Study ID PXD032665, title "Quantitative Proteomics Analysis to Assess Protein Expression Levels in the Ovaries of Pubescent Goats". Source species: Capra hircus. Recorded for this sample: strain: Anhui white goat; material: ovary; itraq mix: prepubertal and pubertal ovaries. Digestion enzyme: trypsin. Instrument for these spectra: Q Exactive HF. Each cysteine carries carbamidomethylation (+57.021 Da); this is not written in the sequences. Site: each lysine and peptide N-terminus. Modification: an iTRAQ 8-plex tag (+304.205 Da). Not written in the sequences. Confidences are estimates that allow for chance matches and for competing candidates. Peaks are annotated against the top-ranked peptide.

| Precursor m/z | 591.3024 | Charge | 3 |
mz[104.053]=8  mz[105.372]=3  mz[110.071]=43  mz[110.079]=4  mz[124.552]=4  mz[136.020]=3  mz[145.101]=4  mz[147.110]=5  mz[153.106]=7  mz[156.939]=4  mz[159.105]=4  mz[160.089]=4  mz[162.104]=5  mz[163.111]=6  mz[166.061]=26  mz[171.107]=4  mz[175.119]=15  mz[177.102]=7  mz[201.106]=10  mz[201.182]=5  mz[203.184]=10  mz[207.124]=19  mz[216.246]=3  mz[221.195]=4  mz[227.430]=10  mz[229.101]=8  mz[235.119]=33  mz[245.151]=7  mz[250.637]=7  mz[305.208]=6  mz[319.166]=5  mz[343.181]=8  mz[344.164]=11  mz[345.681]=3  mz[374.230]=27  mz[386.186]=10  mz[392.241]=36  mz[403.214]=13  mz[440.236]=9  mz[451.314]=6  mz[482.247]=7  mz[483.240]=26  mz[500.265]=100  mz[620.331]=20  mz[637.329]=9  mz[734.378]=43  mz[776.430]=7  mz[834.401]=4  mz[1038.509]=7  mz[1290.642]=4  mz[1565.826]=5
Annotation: 734.378 (y6+) | 110.071 (imm H) | 392.241 (b1+) | 620.331 (b3+) | 175.119 (y1+) | 637.329 (y5+) | 104.053 (imm M) | 1038.509 (b7+) | 776.430 (b5+) | 319.166 (y5++)
Candidate peptides: {"SPMVGFDPPPHMR": "85%", "SPMVGFDPPHPMR": "10%"}
PTMs: only the fixed ones
Formula: C72[13C]7H122N21[15N]O20S2
Mass error: +0.1 ppm
Bonds covered: 6 of 12
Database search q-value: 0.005
Protein match: TLE family member 1, transcriptional corepressor (TLE1, A0A452F7I5)
Order not fixed by the main ion series: P2-M3, V4-G5, F6-D7, P9-M12